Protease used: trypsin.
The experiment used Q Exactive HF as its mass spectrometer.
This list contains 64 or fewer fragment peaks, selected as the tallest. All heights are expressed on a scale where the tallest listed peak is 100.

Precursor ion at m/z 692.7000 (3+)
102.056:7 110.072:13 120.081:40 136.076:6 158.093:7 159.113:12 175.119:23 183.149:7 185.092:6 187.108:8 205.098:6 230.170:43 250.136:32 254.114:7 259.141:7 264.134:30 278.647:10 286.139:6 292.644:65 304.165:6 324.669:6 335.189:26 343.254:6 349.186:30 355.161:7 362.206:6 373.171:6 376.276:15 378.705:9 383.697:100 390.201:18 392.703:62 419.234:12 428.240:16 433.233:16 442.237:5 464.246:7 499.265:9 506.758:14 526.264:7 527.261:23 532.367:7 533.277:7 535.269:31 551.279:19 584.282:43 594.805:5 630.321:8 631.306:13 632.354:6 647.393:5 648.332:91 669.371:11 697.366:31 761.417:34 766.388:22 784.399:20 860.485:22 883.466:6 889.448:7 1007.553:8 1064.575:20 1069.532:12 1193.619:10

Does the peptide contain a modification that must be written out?
Yes. What should be reported: a TMT 6/10/11-plex tag on the N-terminus and carbamidomethylation on C1.

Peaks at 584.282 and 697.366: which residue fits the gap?
Between the peaks lies a gap of 113.084, matching leucine or isoleucine (L/I), for which the residue mass is 113.084.

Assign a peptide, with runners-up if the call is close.
1. (+229.16)-C(+57.02)HGLSVEGFVLPSSTTR (confidence 0.99)

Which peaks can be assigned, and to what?
y1: 175.119
y4: 464.246
y5: 551.279
y6: 648.332
y6^2: 324.669
y7: 761.417
y8: 860.485
y9: 1007.553
y10: 1064.575
y11: 1193.619
b1: 390.201
b2: 527.261
b2^2: 264.134
b3: 584.282
b3^2: 292.644
b4: 697.366
b4^2: 349.186
b5: 784.399
b5^2: 392.703
b6: 883.466
b6^2: 442.237
b7^2: 506.758
b8: 1069.532
b8^2: 535.269
y1-NH3: 158.093
y2-NH3: 259.141
y6-H2O: 630.321
y6-NH3: 631.306
b5-H2O: 766.388
b5-H2O^2: 383.697
b6-H2O^2: 433.233
b8-H2O^2: 526.264
a1: 362.206
a2: 499.265
a4: 669.371
int(SV-CO): 159.113
int(PS): 185.092
int(SV): 187.108
int(GF): 205.098
int(VEG): 286.139
int(GFV): 304.165
int(SVEG): 373.171
Imm-E: 102.056
Imm-H: 110.072
Imm-F: 120.081
cleaved tag: 230.170

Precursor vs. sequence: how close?
Using the theoretical m/z of 692.6964, one obtains an error of +5.2 ppm.